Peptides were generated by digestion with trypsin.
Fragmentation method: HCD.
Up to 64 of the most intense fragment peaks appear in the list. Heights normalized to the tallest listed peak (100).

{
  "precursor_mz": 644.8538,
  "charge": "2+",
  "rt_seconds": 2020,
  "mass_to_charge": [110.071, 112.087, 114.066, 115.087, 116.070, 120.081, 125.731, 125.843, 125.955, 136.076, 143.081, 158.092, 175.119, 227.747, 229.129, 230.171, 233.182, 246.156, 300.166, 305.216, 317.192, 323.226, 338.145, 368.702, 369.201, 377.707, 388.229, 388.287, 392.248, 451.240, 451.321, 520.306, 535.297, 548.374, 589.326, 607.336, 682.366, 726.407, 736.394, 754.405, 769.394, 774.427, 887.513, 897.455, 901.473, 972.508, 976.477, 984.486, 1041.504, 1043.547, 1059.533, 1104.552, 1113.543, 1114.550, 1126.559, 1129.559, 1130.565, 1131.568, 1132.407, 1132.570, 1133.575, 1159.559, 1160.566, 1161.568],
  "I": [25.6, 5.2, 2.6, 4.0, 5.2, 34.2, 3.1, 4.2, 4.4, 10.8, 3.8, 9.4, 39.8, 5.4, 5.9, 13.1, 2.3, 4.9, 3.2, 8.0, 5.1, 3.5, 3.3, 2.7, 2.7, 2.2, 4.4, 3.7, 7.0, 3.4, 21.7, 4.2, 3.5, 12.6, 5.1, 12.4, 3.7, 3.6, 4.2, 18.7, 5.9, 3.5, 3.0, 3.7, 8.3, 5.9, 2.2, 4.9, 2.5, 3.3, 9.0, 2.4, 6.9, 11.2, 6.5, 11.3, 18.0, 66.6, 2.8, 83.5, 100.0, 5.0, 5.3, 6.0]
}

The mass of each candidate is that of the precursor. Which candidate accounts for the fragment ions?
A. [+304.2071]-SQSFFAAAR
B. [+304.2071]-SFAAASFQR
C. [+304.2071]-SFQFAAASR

Candidate A. Matches (b and y ions) = 15 for A, 3 for B and 3 for C.

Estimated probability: 99%
Peak labels:
ion	m/z
y(1)	175.119
y(2)	246.156
y(3)	317.192
y(4)	388.229
y(5)	535.297
y(6)	682.366
y(7)	769.394
y(8)	897.455
b(1)	392.248
b(2)	520.306
b(3)	607.336
b(4)	754.405
b(5)	901.473
b(6)	972.508
b(7)	1043.547
y(1)-NH3	158.092
y(2)-NH3	229.129
y(3)-NH3	300.166
b(3)-H2O	589.326
b(4)-H2O	736.394
a(4)	726.407
immonium R-NH3	112.087
immonium F	120.081
tag ion	305.216